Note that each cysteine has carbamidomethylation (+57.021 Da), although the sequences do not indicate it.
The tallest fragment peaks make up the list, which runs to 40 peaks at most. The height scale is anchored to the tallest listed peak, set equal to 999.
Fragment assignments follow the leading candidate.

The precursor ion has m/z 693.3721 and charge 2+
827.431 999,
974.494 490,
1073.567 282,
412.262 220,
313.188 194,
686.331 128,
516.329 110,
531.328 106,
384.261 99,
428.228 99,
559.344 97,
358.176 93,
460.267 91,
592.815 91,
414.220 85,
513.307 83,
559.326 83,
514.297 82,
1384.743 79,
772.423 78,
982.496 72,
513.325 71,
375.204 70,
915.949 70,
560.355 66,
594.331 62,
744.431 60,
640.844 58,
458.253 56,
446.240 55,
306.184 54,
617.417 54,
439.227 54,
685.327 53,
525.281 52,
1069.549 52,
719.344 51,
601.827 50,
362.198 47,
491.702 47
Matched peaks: b3 (313.188), int. QVF (375.204), a4 (384.261), b4 (412.262), y8++ (414.220), y5 (513.307), b5 (559.326), y8 (827.431), y9 (974.494), y10 (1073.567)
Suggested sequence: ALQVFPGCPAAVR
Confidence in the match: 0.90
Modifications: only the fixed ones
Chemical formula: C62H100N18O16S
Precursor mass error: +0.8 ppm
Backbone bonds with an ion: 4 of 12
Observed mass: 1384.730 Da

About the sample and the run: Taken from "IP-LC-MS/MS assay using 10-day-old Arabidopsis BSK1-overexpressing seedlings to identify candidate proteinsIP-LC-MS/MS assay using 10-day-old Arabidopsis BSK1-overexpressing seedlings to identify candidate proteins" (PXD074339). The biological source of the sample is Arabidopsis thaliana. Sample conditions: material: seedlings; time: 10 days; extract: anti-GFP immunoprecipitation. Proteins were proteolysed with trypsin. MS/MS on timsTOF Pro, fragmentation by CID.